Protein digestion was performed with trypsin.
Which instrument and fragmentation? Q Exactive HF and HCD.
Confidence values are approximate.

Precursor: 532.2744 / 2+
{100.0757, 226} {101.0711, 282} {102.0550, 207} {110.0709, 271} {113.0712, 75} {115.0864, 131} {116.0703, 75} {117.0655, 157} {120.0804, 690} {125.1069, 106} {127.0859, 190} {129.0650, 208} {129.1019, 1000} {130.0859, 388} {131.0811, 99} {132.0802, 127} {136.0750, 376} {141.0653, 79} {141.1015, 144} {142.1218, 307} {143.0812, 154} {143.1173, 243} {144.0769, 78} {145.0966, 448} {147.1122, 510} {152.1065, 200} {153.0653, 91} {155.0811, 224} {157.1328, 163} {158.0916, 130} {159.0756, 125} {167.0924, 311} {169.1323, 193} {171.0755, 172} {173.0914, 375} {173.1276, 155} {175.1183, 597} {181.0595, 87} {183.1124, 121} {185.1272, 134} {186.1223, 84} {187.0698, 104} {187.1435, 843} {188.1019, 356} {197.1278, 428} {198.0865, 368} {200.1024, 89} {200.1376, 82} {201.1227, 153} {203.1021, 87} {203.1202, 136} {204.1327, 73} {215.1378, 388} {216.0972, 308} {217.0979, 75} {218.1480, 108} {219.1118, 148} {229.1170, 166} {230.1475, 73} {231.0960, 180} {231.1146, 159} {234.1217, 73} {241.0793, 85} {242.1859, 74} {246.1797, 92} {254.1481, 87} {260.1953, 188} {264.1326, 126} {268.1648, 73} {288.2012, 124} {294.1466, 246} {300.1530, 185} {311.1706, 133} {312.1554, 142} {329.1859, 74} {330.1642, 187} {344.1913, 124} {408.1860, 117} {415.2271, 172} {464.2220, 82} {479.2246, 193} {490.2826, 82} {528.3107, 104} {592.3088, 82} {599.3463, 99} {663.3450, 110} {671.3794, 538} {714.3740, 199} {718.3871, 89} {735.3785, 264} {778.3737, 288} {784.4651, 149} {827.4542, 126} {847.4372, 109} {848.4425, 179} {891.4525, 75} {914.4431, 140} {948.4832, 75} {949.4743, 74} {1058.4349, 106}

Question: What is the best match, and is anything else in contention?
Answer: ATIDALANM[+15.9949]K
Reliability: very high, 99%

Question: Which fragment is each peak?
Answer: y1 at 147.1122 | y2 at 294.1466 | y3 at 408.1860 | y4 at 479.2246 | y5 at 592.3088 | y6 at 663.3450 | y7 at 778.3737 | y8 at 891.4525 | b2 at 173.0914 | y1-H2O at 129.1019 | y1-NH3 at 130.0859 | y2-CH4SO at 230.1475 | y3-CH4SO at 344.1913 | y4-CH4SO at 415.2271 | y5-CH4SO at 528.3107 | y6-CH4SO at 599.3463 | y7-CH4SO at 714.3740 | y8-CH4SO at 827.4542 | b2-H2O at 155.0811 | b3-H2O at 268.1648 | a2 at 145.0966

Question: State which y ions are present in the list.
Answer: y1, y2, y3, y4, y5, y6, y7 and y8.

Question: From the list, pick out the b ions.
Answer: b2.

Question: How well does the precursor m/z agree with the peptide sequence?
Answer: Error -3.5 ppm vs. calculated m/z 532.2762.